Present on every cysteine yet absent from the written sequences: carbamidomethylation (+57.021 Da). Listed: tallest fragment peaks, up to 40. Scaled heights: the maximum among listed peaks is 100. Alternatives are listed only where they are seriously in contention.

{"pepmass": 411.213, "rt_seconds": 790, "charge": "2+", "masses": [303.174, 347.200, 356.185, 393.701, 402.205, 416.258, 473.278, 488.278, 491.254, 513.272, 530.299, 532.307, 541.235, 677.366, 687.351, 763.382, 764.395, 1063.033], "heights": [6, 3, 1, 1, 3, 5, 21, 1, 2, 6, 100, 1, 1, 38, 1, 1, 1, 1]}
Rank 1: GSFGGIGAR
Match probability: 99%
Modifications: none | Molecular formula: C35H56N12O11 | Theoretical neutral mass: 820.4192 Da | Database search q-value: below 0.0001 | Protein: Mitochondrial phosphate carrier protein (PDIGIT_LOCUS9679, A0A9W4XT27) | Protein positions: 287-295 | Organism: Periconia digitata | Stretches of unproven order: G7-R9
Labelled peaks: 303.174 (y3); 416.258 (y4); 473.278 (y5); 530.299 (y6); 677.366 (y7); 764.395 (y8); 513.272 (y6-NH3); 402.205 (p-H2O++)

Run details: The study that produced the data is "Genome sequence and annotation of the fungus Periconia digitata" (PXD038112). Sample source (organism): Periconia digitata. Protease for the digest: trypsin. Measured on timsTOF Pro.